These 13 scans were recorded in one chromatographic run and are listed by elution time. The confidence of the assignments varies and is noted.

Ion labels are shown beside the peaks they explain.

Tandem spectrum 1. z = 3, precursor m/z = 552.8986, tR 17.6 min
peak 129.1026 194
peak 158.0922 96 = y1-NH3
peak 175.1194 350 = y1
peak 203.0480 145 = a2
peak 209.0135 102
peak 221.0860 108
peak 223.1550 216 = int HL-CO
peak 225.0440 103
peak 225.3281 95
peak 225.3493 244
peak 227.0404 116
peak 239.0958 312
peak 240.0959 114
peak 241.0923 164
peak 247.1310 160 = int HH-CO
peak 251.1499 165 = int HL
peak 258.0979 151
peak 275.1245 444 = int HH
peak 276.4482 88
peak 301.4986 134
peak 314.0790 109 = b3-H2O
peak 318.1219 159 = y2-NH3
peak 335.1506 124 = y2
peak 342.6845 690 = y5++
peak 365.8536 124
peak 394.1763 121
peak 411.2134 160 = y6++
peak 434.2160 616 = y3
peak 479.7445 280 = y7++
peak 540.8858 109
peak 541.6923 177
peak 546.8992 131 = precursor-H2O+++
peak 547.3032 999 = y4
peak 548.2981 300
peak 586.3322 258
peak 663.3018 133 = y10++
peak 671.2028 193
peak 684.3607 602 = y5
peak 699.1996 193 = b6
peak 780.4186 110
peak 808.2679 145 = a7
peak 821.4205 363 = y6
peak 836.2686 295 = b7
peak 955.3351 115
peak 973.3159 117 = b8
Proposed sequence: C[Pyro-carbamidomethyl]STDDHHHHLVC[Carbamidomethyl]R (likely, 70%) / anything else (long shot, 30%)
Precursor neutral mass: 1655.674 Da

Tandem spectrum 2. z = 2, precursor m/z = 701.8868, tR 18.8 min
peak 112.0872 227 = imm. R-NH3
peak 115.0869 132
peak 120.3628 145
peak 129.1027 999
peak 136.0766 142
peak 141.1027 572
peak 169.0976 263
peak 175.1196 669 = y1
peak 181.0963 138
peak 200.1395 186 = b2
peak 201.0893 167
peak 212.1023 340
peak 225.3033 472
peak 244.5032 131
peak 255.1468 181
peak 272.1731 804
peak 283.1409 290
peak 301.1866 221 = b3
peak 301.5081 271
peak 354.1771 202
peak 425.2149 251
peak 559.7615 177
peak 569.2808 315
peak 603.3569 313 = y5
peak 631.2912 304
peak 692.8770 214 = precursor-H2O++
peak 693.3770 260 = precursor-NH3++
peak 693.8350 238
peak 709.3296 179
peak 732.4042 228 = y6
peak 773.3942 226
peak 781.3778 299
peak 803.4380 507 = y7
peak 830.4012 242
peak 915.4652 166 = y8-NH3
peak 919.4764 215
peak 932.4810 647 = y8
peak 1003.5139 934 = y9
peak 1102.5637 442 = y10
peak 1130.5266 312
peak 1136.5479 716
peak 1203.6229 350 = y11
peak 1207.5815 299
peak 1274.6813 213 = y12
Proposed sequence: KATVAEAEAATK[Carbamidomethyl]R (likely, 70%) / anything else (long shot, 30%)
Precursor neutral mass: 1401.759 Da

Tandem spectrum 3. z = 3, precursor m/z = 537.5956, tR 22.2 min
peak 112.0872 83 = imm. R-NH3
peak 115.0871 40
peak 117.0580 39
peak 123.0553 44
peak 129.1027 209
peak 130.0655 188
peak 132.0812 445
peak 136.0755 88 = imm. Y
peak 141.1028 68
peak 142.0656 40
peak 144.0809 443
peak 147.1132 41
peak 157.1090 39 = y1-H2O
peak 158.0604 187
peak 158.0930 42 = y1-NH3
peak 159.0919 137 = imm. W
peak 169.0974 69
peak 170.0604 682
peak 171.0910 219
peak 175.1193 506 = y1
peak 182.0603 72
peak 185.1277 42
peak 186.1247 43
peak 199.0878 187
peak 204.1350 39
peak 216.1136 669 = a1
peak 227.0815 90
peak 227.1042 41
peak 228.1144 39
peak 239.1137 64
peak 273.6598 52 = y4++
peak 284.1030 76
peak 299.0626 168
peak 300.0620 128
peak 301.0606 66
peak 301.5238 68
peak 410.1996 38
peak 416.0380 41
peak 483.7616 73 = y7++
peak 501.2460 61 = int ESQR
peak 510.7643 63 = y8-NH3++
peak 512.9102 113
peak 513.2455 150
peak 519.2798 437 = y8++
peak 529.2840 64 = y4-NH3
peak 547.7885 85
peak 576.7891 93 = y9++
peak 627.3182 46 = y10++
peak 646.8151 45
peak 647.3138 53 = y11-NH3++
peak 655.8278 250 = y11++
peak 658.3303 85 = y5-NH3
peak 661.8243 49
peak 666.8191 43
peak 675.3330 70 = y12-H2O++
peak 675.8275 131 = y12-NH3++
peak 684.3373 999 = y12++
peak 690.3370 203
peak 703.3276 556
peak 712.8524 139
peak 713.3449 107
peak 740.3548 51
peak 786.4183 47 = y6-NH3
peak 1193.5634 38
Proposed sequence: [Carbamidomethyl]-WGGTDAYKESQRR (likely, 65%) / WGGTD[Carbamidomethyl]AYKESQRR (long shot, 5%) / anything else (long shot, 30%)
Precursor neutral mass: 1609.765 Da

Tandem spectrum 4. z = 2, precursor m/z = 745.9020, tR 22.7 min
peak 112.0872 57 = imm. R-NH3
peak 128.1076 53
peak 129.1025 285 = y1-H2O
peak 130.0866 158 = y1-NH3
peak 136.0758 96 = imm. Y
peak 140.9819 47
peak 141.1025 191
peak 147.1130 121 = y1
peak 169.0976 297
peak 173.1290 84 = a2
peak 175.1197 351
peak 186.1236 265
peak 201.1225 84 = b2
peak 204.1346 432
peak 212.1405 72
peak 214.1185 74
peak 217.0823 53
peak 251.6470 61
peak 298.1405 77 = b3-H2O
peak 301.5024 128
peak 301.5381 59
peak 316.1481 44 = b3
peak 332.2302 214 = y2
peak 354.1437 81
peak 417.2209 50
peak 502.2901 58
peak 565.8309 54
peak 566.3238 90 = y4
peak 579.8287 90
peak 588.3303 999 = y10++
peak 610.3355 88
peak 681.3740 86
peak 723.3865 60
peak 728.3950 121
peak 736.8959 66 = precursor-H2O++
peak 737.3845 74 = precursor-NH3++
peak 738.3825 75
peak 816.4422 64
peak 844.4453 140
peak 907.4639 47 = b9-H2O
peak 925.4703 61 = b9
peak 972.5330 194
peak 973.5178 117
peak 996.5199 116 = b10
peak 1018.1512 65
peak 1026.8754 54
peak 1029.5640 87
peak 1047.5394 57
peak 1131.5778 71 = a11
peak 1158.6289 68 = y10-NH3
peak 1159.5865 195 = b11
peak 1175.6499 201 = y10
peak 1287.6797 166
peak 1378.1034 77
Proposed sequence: VTDPAGRVEAYK[Carbamidomethyl]K (likely, 70%) / VTDPAGRVEAYKK[Carbamidomethyl] (long shot, 5%) / anything else (long shot, 25%)
Precursor neutral mass: 1489.789 Da

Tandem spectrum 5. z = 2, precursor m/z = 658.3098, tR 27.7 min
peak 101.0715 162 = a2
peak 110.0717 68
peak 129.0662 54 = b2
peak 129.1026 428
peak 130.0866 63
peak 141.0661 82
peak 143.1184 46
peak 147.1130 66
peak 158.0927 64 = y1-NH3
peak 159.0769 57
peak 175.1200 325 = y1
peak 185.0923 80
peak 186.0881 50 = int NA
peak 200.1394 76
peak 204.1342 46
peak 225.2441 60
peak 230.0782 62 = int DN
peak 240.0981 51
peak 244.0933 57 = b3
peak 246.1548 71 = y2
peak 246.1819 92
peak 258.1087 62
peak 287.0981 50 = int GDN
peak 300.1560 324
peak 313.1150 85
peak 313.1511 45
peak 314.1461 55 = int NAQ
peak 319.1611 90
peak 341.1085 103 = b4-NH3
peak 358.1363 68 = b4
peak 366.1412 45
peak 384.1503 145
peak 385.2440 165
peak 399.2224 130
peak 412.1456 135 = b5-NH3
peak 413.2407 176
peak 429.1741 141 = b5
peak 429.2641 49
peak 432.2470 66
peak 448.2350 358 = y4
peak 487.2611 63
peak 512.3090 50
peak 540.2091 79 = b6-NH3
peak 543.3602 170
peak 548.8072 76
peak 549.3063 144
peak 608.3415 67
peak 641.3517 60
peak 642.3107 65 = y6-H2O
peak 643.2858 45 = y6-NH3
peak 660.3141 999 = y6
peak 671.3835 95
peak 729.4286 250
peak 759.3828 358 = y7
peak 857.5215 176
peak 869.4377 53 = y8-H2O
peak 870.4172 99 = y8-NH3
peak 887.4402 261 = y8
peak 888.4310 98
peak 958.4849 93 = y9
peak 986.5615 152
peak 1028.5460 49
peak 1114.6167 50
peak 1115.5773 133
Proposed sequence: AGDNAQVPDMAAR (near certain, 99%)
Molecular formula: C52H86N18O20S
Bond coverage: 9 of 12
Precursor neutral mass: 1314.605 Da

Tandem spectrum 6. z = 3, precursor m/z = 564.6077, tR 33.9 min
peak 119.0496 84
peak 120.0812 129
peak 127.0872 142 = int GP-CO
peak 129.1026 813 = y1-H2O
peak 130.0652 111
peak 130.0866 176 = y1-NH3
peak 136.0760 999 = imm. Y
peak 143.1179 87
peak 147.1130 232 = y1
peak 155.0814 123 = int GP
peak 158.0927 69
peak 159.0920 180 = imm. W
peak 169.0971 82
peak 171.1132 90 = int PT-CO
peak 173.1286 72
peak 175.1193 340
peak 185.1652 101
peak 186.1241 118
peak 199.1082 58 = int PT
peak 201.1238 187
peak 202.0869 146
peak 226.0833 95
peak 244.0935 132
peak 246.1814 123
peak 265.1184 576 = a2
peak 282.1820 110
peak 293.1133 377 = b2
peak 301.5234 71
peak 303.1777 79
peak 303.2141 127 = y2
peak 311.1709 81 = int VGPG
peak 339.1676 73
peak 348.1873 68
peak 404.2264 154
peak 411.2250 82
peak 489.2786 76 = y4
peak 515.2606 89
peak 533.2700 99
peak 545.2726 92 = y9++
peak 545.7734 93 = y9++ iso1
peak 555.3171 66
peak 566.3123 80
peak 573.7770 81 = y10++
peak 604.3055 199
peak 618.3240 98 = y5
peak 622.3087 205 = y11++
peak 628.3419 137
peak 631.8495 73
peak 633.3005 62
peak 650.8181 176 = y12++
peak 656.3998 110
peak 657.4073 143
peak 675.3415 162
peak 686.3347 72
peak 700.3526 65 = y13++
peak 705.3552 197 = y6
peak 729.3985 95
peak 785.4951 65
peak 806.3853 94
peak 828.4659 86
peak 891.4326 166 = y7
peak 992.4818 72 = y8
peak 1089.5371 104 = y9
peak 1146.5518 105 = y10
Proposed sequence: YQ[Deamidated]VGPGPTWSEADRK (very likely, 90%)
Molecular formula: C75H110N20O25
Bond coverage: 12 of 14
Precursor neutral mass: 1690.801 Da

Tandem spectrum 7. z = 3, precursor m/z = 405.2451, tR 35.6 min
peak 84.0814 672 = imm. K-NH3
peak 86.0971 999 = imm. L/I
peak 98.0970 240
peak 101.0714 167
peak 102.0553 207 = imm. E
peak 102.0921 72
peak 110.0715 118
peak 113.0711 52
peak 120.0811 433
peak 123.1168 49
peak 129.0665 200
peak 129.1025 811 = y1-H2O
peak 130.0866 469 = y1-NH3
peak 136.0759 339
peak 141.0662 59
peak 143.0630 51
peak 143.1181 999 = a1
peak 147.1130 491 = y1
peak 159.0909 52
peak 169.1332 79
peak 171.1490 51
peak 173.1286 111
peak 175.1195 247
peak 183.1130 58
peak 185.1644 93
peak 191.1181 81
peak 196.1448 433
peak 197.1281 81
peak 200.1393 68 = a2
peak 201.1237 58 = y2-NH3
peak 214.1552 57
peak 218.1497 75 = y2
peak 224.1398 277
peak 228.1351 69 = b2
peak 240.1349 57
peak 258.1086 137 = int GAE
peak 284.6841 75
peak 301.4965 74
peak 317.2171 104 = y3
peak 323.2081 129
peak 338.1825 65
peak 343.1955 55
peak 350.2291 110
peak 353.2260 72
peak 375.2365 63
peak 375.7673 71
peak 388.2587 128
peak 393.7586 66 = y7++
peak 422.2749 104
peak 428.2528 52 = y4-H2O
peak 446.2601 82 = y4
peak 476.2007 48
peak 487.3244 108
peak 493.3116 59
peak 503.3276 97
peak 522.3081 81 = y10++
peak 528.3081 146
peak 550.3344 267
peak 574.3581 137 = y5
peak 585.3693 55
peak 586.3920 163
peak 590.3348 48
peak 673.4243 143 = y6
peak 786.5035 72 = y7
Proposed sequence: [Carbamidomethyl]-IGAELVKEVAK (very likely, 85%) / anything else (long shot, 15%)
Molecular formula: C54H96N14O17
Bond coverage: 9 of 10
Precursor neutral mass: 1212.713 Da

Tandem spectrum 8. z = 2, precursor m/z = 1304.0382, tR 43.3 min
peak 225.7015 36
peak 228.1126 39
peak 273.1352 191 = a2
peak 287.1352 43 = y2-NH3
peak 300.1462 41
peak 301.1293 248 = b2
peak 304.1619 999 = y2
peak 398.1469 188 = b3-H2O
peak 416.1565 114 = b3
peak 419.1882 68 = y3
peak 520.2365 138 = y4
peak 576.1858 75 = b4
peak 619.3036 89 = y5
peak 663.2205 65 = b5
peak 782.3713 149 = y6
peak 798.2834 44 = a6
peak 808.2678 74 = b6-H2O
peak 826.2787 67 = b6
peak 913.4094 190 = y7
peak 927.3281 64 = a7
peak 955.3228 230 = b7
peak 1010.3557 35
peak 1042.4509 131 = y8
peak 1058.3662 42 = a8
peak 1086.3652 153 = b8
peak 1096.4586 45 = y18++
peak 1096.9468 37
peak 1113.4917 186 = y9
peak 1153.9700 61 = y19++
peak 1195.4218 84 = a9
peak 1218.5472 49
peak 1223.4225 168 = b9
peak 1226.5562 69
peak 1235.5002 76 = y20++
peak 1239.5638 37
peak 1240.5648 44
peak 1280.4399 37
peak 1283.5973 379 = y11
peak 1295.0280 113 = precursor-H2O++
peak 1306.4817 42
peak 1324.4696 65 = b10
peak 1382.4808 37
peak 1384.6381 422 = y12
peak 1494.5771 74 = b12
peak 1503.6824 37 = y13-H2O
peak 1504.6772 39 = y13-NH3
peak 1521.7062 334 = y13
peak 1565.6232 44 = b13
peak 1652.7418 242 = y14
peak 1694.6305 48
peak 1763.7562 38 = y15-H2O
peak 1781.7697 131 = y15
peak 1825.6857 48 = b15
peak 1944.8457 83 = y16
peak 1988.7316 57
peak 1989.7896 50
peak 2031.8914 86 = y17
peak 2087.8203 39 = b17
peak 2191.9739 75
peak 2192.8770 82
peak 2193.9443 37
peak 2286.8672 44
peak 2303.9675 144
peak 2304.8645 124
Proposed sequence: HYDC[Carbamidomethyl]SYEMHTGLAEMYVTDER (near certain, 99%)
Molecular formula: C110H159N29O39S3
Bond coverage: 18 of 20
Precursor neutral mass: 2606.062 Da

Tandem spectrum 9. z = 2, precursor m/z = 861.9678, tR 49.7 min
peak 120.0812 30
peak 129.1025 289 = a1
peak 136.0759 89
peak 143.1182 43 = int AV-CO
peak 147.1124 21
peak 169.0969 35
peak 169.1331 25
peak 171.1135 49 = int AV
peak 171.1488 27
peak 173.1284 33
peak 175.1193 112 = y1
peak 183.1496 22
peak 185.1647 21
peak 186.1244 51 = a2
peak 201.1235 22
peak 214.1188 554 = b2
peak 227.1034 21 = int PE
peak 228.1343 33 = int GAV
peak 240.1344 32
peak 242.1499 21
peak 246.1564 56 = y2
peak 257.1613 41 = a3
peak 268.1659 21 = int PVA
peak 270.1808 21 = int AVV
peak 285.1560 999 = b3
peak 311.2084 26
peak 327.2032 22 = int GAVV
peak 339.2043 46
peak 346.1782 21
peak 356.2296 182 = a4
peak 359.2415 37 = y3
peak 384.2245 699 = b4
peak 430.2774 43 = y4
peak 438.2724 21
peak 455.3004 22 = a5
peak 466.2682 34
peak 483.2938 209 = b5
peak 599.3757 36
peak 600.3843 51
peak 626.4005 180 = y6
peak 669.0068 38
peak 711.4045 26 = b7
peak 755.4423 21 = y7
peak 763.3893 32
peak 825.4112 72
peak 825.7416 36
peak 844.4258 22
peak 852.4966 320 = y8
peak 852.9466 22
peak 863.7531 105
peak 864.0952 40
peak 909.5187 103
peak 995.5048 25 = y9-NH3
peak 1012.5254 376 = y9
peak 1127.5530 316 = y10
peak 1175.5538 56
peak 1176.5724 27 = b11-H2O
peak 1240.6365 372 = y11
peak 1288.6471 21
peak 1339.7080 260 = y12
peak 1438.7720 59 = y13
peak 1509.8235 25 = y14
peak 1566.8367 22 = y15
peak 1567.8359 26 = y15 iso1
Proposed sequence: [Carbamidomethyl]-VGAVVLDC[Carbamidomethyl]PEPVALAR (very likely, 90%)
Molecular formula: C75H127N21O23S
Bond coverage: 14 of 15
Precursor neutral mass: 1721.921 Da

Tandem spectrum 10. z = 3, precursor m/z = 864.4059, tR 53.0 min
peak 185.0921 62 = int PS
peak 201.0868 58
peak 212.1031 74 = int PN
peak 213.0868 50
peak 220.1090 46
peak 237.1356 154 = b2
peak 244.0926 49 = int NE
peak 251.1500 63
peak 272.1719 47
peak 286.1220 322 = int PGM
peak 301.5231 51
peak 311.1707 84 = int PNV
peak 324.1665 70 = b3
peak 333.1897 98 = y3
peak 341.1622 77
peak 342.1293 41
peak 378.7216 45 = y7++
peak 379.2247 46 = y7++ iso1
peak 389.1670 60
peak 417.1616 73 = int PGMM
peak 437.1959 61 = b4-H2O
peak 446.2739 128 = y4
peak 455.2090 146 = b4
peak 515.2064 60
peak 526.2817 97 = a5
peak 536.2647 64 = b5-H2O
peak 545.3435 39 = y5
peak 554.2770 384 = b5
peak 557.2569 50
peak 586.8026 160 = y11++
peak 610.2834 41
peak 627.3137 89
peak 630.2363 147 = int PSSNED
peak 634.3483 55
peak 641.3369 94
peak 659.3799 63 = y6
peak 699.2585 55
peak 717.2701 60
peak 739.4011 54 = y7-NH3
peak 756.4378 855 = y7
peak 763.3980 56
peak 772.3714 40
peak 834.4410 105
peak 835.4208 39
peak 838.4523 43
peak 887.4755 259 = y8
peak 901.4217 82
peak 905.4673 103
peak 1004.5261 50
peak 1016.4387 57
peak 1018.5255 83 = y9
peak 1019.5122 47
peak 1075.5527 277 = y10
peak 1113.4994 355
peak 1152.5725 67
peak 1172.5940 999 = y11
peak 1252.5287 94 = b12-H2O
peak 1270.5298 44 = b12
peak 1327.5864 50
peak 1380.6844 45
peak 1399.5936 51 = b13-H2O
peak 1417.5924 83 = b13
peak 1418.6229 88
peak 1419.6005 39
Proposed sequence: VHSMVPSSNEDSFPGMMPNVISAR isolated at M+2 (near certain, 99%)
Molecular formula: C109H173N31O36S3
Bond coverage: 14 of 23
Precursor neutral mass: 2590.196 Da (M+2 peak)

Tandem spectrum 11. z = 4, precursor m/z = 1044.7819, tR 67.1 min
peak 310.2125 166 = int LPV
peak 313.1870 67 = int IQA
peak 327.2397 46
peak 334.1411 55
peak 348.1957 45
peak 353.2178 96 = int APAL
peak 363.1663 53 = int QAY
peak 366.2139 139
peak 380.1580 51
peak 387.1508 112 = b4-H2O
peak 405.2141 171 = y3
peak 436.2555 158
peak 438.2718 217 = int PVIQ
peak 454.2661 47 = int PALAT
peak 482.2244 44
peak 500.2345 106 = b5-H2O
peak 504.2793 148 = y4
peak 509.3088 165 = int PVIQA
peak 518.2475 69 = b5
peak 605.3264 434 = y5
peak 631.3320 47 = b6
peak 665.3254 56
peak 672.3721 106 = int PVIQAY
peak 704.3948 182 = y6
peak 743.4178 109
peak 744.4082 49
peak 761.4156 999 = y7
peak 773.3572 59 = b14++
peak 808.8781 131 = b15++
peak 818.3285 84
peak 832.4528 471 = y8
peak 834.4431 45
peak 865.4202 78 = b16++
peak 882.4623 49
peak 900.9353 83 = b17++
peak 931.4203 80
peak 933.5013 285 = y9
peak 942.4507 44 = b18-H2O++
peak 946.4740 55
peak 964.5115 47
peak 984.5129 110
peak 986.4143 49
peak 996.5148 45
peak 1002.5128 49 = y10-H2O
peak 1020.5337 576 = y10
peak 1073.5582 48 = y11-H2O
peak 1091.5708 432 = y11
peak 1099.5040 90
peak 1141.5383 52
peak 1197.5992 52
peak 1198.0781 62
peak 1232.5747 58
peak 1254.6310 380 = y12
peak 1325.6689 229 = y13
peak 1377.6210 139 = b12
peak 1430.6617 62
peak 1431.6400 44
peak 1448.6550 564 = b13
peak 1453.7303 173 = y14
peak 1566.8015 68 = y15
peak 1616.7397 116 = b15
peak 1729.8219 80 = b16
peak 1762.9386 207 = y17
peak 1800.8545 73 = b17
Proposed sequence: TDSTIIYTHTDEAPALATYSFLPVIQAYASTAGVTVETR isolated at M+2 (near certain, 99%)
Molecular formula: C187H289N45O63
Bond coverage: 22 of 38
Precursor neutral mass: 4175.098 Da (M+2 peak)

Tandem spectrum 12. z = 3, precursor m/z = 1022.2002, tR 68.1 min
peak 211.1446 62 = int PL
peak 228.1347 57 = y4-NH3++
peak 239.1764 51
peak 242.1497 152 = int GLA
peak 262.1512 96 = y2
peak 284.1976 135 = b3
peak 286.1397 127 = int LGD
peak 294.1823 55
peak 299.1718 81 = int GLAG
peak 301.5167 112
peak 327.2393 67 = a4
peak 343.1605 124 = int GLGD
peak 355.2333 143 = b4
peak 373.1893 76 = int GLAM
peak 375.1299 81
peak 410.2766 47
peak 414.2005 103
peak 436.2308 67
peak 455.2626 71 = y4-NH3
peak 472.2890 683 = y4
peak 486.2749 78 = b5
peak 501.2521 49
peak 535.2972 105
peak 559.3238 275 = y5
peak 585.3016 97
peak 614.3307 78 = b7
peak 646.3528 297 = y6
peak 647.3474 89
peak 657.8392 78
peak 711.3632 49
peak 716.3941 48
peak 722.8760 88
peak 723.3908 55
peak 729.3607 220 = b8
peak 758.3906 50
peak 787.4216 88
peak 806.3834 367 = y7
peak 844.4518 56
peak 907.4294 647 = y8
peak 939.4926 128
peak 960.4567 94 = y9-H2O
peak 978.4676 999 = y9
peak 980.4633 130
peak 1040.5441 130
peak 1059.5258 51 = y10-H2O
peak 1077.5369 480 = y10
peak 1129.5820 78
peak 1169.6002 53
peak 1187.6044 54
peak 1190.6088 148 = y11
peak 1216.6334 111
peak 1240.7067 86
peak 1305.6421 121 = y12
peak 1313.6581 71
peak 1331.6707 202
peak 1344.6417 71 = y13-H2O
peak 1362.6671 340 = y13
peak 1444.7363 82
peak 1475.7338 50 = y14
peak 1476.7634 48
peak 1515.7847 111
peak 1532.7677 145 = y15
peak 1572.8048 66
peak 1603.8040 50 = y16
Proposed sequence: LGLAMGADP[Oxidation]LTFSGLAGLGDLVATC[Carbamidomethyl]SSPLSR isolated at M+1 (likely, 80%) / LGLAM[Oxidation]GADPLTFSGLAGLGDLVATC[Carbamidomethyl]SSPLSR isolated at M+1 (long shot, 10%)
Precursor neutral mass: 3063.579 Da (M+1 peak)

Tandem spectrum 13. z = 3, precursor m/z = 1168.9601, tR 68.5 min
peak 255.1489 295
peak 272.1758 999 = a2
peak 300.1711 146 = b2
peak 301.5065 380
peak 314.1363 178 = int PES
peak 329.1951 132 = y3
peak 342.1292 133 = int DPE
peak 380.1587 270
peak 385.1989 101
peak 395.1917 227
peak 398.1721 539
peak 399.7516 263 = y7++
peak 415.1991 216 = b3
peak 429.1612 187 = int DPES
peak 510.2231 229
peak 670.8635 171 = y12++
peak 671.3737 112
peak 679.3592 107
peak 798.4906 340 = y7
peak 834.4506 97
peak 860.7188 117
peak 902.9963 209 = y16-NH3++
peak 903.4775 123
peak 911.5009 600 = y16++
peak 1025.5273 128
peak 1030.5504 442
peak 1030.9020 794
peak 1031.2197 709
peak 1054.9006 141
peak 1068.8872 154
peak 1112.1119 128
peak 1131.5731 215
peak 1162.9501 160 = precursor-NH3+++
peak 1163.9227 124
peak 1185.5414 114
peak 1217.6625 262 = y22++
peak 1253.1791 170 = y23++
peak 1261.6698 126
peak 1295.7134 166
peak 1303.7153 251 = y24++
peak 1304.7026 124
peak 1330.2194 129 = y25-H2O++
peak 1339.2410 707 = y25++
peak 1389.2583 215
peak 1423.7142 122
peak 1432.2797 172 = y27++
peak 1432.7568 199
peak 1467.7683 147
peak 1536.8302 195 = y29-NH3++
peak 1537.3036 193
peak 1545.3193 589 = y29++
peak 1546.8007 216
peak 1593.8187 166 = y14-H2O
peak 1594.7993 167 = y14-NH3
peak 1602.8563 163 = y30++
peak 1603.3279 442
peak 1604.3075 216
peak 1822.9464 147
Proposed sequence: WIDPESVATAVITAIDLPRDAEINDLTVRPGR isolated at M+1 (very likely, 90%)
Molecular formula: C154H251N43O50
Bond coverage: 11 of 31
Precursor neutral mass: 3503.858 Da (M+1 peak)

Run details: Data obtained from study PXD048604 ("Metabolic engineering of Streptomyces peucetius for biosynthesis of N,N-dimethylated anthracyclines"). The biological source of the sample is Streptomyces peucetius subsp. caesius. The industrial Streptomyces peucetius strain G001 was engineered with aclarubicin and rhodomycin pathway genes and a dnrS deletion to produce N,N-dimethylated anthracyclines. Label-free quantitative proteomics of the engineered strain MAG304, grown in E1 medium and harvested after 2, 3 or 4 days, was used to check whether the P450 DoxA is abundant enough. Proteolytic enzyme: trypsin. Fragment spectra were generated by HCD and measured on Q Exactive HF.